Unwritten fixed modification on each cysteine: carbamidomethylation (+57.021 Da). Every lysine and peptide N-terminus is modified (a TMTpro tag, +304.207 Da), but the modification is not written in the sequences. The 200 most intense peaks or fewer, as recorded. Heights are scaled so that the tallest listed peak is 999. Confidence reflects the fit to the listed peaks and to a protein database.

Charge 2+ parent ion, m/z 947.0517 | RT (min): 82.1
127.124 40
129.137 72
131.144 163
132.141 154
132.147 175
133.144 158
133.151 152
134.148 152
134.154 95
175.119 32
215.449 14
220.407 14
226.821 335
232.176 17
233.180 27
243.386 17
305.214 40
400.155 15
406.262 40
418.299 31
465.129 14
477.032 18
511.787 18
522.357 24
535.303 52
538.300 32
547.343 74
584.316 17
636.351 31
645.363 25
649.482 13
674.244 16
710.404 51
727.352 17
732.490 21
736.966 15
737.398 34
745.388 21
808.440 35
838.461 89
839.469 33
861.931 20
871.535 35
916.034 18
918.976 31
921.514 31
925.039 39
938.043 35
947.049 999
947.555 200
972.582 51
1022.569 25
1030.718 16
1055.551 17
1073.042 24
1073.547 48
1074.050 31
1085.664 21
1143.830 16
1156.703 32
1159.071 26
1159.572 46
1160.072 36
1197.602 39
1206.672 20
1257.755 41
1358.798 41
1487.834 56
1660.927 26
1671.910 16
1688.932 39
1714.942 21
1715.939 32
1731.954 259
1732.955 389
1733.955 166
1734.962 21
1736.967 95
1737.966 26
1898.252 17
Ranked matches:
* TETTALTAITALQVR | confident, 99%
Calculated mass: 1892.0903 Da | Precursor error: -0.8 ppm | Backbone bonds with an ion: 8 of 14 | Observed mass: 1892.089 Da | Order not fixed by the main ion series: A8-V14
Peak annotations: 947.05 is parent++ | 947.56 is parent++ iso1 | 132.15 is tag reporter | 131.14 is tag reporter | 133.14 is tag reporter | 132.14 is tag reporter | 134.15 is tag reporter | 133.15 is tag reporter | 134.15 is tag reporter | 129.14 is tag reporter | 1487.83 is y14+ | 535.30 is b2+ | 972.58 is y9+ | 1358.80 is y13+ | 1257.76 is y12+ | 305.21 is intact tag | 127.12 is tag reporter | 406.26 is b1+ | 938.04 is parent-H2O++ | 808.44 is b5+ | 871.54 is y8+ | 737.40 is b4+ | 1156.70 is y11+ | 175.12 is y1+ | 636.35 is b3+ | 921.51 is b6+ | 1022.57 is b7+ | 1085.66 is y10+

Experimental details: The peptides come from proteins digested with trypsin. What were the spectra measured on? Orbitrap Fusion Lumos.